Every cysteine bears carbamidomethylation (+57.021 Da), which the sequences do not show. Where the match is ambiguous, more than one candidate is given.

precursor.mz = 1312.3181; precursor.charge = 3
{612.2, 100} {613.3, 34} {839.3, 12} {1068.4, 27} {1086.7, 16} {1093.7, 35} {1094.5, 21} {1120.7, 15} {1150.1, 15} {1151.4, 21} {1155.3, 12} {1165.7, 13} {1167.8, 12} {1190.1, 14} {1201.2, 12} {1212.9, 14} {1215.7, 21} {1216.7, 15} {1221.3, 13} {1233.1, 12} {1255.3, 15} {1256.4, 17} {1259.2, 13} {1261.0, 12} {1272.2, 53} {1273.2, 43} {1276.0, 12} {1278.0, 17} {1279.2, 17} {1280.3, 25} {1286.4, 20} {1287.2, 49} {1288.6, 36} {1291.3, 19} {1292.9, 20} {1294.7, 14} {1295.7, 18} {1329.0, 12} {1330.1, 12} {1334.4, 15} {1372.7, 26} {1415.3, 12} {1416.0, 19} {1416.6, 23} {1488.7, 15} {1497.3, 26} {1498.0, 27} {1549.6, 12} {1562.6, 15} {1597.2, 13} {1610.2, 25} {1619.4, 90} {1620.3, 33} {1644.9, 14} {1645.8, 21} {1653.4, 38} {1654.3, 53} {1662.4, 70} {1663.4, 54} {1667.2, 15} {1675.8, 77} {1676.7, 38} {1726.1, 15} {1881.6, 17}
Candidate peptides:
  ENENVINEYSSILEDQRLYIDETVNDNIPLNLR - high, 90%
Molecular formula: C169H268N46O62
Precursor error: +2.3 ppm
Backbone bonds with an ion: 13 of 32
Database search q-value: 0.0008
Precursor neutral mass: 3933.932 Da
Order taken from the database: E1-V5, I6-E8, Q16-E22, N25-D26, N27-I28, P29-R33
Fragment assignments: 612.2 = y5, 613.3 = y5 isotope, 839.3 = y7, 1068.4 = y9, 1093.7 = y18(2+), 1151.4 = y19(2+), 1167.8 = y10, 1215.7 = y20(2+), 1272.2 = y21(2+), 1329.0 = y22(2+), 1334.4 = b22(2+), 1416.0 = y24(2+), 1497.3 = y25(2+), 1653.4 = b28-H2O(2+), 1662.4 = b28(2+), 1675.8 = y28(2+)

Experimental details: The protease here was trypsin. Fragmented by CID. Expect fragment mass errors of up to 0.5 m/z.